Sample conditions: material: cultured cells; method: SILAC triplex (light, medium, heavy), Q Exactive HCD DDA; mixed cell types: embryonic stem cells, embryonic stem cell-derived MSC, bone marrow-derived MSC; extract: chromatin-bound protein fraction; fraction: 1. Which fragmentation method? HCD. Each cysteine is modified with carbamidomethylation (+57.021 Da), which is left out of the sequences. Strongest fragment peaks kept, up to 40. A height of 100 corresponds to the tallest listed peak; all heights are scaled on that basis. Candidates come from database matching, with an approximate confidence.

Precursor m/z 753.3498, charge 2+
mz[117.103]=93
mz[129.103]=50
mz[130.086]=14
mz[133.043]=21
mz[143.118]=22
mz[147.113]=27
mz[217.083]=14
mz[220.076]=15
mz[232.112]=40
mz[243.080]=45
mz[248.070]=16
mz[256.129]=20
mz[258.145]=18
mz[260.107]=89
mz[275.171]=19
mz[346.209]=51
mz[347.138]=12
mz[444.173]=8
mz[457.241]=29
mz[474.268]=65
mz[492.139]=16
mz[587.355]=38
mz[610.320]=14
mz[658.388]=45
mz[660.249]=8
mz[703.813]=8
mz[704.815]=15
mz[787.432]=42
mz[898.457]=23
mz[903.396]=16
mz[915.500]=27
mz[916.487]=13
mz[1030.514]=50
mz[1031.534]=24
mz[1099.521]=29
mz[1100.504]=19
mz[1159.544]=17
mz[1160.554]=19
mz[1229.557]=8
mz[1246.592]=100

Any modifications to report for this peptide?
Modifications to report: none.

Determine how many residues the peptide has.
Number of residues: 13.

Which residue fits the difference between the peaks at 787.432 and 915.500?
The spacing comes out at 128.068. That corresponds to glutamine (Q), residue mass 128.059.

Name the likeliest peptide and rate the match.
1. VCSEDQEAIQAQK, probability 0.99

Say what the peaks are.
147.11 [y1], 275.17 [y2], 346.21 [y3], 474.27 [y4], 587.36 [y5], 658.39 [y6], 787.43 [y7], 915.50 [y8], 1030.51 [y9], 1246.59 [y11], 703.81 [y12 2+], 260.11 [b2], 347.14 [b3], 129.10 [y1-H2O], 130.09 [y1-NH3], 258.15 [y2-NH3], 457.24 [y4-NH3], 898.46 [y8-NH3], 1229.56 [y11-NH3], 232.11 [a2], 217.08 [internal SE], 220.08 [internal CS-CO], 248.07 [internal CS], 444.17 [internal DQEA], 492.14 [internal CSED], 133.04 [C(cam) immonium]

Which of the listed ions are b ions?
b2 and b3.

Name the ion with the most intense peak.
Ion y11 is the peak at m/z 1246.592: the last 11 residues (SEDQEAIQAQK), charge 1+.

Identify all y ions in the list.
y1, y2, y3, y4, y5, y6, y7, y8, y9, y11 and y12.